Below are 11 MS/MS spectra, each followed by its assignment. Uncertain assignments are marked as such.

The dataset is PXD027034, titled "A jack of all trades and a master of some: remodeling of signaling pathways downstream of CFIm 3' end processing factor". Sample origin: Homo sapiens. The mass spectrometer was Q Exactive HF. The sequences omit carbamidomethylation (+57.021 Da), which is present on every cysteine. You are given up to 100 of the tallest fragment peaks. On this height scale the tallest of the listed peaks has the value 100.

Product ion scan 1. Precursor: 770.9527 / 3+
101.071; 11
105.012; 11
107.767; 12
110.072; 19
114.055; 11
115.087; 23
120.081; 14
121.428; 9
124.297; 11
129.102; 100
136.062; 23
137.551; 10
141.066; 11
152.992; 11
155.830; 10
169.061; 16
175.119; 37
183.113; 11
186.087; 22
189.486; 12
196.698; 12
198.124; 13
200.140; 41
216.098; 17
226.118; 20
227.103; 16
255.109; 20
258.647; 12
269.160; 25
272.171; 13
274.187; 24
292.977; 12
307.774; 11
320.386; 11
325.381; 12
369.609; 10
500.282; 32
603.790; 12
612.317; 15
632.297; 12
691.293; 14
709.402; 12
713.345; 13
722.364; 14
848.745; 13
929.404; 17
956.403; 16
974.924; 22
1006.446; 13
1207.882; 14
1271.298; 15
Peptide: unidentified

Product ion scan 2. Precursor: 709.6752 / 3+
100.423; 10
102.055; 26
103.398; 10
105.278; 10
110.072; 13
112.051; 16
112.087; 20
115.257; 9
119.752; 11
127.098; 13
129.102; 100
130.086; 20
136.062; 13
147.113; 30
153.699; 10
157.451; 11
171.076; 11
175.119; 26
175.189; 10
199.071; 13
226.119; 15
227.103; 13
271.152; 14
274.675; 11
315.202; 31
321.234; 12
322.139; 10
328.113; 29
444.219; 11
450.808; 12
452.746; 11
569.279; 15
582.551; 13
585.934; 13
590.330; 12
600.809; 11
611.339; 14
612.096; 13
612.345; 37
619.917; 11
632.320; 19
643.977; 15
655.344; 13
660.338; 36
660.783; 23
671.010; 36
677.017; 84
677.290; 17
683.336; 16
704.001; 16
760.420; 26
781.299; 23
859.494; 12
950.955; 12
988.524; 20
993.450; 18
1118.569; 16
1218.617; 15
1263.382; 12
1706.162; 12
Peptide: RNS[Phospho]QTNKTEEVKEENLK
Estimated confidence: moderate
Alternatives: RNSQT[Phospho]NKTEEVKEENLK - very weak
Same sequence; the site is what is uncertain.
Protein match: WD repeat and HMG-box DNA-binding protein 1 (WDHD1, O75717)
Position in protein: 982-998
Fragment ions for the leading candidate: 147.113: y1 | 632.320: y5 | 760.420: y6 | 859.494: y7 | 988.524: y8 | 1218.617: y10 | 271.152: b2 | 781.299: b6 | 129.102: y1-H2O | 130.086: y1-NH3 | 600.809: y10-H2O(2+) | 569.279: b5-H3PO4 | 677.017: p-H3PO4(3+) | 704.001: p-NH3(3+) | 102.055: immonium E | 112.087: immonium R-NH3

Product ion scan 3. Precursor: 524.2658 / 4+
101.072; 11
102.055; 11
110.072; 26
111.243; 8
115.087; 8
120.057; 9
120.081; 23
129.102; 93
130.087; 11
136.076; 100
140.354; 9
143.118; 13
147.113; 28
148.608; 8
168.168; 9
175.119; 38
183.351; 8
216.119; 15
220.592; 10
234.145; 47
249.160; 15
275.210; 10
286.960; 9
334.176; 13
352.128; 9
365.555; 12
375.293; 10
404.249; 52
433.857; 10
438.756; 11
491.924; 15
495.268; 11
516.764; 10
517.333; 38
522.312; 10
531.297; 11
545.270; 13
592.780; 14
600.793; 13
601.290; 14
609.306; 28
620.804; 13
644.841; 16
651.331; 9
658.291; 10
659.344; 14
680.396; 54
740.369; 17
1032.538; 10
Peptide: unidentified

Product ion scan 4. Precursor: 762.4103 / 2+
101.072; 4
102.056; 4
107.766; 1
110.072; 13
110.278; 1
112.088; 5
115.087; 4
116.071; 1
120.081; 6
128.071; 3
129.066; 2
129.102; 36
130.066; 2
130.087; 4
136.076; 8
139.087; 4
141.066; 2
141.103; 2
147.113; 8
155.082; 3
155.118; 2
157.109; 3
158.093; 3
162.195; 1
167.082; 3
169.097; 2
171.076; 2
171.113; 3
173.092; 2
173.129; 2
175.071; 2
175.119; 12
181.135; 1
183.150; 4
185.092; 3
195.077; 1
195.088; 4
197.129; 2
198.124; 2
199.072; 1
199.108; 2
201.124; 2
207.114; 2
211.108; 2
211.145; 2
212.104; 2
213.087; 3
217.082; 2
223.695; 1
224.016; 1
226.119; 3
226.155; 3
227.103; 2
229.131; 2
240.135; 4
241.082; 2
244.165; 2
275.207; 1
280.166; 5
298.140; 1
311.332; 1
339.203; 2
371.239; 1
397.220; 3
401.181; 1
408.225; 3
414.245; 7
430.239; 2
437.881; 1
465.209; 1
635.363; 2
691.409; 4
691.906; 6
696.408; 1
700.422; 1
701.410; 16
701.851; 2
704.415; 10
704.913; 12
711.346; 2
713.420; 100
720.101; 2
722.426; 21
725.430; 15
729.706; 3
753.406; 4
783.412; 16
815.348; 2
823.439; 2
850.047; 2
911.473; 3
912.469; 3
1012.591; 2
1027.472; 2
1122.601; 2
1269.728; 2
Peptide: unidentified

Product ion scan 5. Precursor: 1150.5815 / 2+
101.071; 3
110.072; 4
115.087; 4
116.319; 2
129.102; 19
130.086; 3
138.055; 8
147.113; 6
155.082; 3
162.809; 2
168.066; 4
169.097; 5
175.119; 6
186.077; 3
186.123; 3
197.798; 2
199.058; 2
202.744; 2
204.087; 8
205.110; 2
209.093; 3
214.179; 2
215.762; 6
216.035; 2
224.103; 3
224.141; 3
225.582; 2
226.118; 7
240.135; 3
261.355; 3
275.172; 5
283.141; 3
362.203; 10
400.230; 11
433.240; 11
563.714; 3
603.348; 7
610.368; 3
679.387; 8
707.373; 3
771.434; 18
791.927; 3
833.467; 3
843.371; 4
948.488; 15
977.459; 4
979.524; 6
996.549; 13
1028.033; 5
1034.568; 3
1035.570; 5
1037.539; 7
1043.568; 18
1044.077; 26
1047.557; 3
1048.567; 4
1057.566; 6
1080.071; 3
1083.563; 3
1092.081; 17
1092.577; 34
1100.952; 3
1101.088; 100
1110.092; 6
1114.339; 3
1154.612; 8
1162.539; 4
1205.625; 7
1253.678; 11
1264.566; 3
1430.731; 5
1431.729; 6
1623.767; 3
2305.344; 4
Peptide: no peptide assigned

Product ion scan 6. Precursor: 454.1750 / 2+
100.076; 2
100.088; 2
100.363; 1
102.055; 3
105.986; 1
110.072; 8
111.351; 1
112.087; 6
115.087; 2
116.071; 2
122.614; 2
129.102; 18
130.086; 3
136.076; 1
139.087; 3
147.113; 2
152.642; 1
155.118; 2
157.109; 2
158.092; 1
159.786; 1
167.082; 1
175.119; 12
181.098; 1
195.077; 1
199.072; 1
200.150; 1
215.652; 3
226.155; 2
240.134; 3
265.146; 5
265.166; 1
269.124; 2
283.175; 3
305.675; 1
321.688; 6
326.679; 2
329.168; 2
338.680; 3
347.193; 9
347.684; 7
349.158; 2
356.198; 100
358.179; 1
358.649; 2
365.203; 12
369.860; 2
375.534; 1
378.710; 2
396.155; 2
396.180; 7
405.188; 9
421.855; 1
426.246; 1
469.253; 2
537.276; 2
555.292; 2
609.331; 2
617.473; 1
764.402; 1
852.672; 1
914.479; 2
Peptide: not identified

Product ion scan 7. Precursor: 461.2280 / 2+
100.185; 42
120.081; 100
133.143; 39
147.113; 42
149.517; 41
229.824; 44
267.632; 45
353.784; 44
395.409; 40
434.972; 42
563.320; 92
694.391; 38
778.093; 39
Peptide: not identified

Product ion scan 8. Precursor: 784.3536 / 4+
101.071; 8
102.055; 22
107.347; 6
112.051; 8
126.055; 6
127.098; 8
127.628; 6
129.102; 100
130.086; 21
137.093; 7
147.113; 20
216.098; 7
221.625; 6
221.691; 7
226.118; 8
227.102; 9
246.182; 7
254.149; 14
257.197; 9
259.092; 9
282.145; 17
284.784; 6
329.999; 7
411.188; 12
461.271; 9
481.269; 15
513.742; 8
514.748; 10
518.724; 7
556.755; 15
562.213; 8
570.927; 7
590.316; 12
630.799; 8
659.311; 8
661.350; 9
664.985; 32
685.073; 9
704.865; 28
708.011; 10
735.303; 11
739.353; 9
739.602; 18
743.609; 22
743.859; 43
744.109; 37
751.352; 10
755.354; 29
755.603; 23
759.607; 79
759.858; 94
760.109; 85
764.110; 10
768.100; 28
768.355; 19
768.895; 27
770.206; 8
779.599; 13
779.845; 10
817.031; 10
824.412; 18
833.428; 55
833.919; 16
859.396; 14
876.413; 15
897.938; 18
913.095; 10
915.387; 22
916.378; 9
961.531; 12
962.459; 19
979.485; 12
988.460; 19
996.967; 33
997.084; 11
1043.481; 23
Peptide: no confident match

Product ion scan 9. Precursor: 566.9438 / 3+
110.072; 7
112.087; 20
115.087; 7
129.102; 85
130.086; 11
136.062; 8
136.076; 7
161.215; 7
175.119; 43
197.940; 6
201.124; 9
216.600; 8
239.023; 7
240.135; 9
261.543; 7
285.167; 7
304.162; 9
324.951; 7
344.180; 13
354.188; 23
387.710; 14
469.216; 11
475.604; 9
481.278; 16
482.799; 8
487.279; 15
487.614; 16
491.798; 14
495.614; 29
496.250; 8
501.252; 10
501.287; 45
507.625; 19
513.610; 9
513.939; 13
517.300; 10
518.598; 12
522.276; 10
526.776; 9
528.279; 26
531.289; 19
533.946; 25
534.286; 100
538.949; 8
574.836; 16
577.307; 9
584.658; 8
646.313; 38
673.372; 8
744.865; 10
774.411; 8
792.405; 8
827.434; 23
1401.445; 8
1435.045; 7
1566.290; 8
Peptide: not identified

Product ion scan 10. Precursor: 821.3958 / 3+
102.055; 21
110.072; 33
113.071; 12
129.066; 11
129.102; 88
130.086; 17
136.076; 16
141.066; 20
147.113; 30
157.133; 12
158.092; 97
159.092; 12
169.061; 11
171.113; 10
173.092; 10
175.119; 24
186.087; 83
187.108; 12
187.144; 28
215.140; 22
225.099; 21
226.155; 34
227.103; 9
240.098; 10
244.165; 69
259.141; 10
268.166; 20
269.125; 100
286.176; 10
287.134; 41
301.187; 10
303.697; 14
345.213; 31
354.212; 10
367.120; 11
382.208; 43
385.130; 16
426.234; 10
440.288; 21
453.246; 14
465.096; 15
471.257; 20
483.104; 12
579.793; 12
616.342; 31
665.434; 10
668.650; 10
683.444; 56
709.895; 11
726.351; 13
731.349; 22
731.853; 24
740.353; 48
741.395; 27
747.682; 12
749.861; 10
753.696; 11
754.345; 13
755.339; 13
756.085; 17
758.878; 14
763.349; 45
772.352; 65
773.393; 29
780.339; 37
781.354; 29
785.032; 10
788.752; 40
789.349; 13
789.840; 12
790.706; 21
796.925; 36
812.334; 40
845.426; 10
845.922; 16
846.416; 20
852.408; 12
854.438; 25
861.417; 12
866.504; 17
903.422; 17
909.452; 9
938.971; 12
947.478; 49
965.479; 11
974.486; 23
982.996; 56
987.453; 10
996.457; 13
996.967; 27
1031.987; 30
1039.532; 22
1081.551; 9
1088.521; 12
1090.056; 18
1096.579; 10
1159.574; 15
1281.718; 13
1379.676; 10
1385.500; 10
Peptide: NATLAWDSSHSSIQNS[Phospho]PKLTPK
Estimated confidence: very strong
Chemical formula: C103H165N30O38P
Monoisotopic mass: 2461.1639 Da
Cleavages seen: 13 of 21
Protein match: ATP-binding cassette sub-family C member 5 (ABCC5, O15440)
Position in protein: 494-515
Fragment ions: 147.113: y1 | 244.165: y2 | 345.213: y3 | 683.444: y6 | 1379.676: y12 | 758.878: y13(2+) | 845.922: y15(2+) | 903.422: y16(2+) | 996.457: y17(2+) | 1031.987: y18(2+) | 1088.521: y19(2+) | 186.087: b2 | 287.134: b3 | 471.257: b5 | 772.352: b7 | 749.861: b14(2+) | 129.102: y1-H2O | 130.086: y1-NH3 | 226.155: y2-H2O | 440.288: y4-H2O | 665.434: y6-H2O | 866.504: y8-H3PO4 | 1281.718: y12-H3PO4 | 709.895: y13-H3PO4(2+) | 796.925: y15-H3PO4(2+) | 854.438: y16-H3PO4(2+) | 987.453: y17-H2O(2+) | 982.996: y18-H3PO4(2+) | 1039.532: y19-H3PO4(2+) | 1090.056: y20-H3PO4(2+) | 169.061: b2-NH3 | 269.125: b3-H2O | 382.208: b4-H2O | 453.246: b5-H2O | 754.345: b7-H2O | 755.339: b7-NH3 | 158.092: a2 | 259.141: a3 | 173.092: int(AT) | 187.144: int(TL-CO) | 215.140: int(TL) | 225.099: int(SH) | 268.166: int(ATL-H2O) | 286.176: int(ATL) | 110.072: immonium H | 159.092: immonium W | 846.416: y15(2+)+i | 996.967: y17(2+)+i

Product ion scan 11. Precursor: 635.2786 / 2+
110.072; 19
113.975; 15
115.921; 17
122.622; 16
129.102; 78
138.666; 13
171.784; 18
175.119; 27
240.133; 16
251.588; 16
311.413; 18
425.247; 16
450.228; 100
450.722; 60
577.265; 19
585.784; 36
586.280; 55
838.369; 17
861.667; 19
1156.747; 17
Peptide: unassigned